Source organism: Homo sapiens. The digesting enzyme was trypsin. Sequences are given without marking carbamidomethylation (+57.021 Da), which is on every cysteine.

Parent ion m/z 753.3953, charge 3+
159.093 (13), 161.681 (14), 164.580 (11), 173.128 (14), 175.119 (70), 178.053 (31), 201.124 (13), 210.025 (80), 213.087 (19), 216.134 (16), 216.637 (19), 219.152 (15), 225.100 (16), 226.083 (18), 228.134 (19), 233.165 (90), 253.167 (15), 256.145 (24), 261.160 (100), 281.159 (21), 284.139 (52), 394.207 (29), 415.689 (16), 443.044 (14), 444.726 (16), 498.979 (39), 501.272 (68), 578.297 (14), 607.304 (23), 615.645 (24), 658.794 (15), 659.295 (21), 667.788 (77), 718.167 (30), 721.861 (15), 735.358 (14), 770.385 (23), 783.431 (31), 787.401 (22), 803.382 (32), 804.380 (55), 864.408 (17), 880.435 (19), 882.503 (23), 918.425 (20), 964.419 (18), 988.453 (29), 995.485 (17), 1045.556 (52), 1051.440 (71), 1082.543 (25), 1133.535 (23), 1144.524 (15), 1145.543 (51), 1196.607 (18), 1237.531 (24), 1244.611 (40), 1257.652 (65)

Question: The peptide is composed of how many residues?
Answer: 19 amino acid residues.

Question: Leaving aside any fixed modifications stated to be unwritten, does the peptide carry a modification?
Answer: None.

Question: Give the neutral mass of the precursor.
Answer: With 1.00728 as the proton mass, (m/z − 1.00728) × 3 = 2257.164 Da.

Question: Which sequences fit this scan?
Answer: LRAALEEVYPDLTPEETRR, 0.99

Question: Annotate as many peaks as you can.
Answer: 175.119 y1, 216.637 y3^2+, 281.159 y4^2+, 787.401 y6, 394.207 y6^2+, 444.726 y7^2+, 501.272 y8^2+, 607.304 y10^2+, 783.431 b7, 882.503 b8, 1045.556 b9, 1257.652 b11, 770.385 y6-17, 1196.607 y10-17, 253.167 b2-17

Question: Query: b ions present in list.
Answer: b7, b8, b9 and b11.

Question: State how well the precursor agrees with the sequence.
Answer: The calculated m/z is 753.3974, so the error is -2.7 ppm.

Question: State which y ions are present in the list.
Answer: y1, y3, y4, y6, y7, y8 and y10.

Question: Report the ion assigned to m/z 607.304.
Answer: At m/z 607.304: y10^2+, corresponding to the last 10 residues (PDLTPEETRR), charge 2+.